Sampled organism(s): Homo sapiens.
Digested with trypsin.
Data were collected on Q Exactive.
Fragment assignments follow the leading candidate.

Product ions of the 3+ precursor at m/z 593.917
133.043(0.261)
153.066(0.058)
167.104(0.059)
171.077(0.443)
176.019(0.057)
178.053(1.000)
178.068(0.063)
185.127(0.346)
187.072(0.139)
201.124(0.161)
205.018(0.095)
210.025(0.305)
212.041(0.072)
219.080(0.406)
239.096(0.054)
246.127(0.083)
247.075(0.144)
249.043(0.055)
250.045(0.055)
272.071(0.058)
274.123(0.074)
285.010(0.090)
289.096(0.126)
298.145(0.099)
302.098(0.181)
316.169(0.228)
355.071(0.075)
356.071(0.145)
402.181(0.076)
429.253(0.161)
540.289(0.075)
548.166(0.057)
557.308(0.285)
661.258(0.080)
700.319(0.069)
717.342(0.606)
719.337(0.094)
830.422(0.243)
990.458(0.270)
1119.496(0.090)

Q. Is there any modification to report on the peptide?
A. Yes - carbamidomethylation on C8, carbamidomethylation on C10 and a heavy SILAC label on R14.

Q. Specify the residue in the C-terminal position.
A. Arginine (R).

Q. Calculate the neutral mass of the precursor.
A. The calculation (m/z − 1.00728) × 3 returns 1778.729 Da.

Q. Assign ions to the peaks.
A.
185.127,y1
316.169,y2
429.253,y3
557.308,y4
717.342,y5
830.422,y6
990.458,y7
1119.496,y8
247.075,b2
548.166,b5
661.258,b6
540.289,y4-NH3
700.319,y5-NH3
219.080,a2
187.072,internal GE
246.127,internal C[Carbamidomethyl]L-CO
274.123,internal C[Carbamidomethyl]L
289.096,internal C[Carbamidomethyl]Q
302.098,internal GED
402.181,internal LC[Carbamidomethyl]Q
133.043,Imm-C(cam)

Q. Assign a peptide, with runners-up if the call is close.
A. DMGEDLEC[Carbamidomethyl]LC[Carbamidomethyl]QIMR[Label:13C(6)15N(4)] (99%)

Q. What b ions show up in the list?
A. b2, b5 and b6.

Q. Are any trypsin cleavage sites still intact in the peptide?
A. None were missed.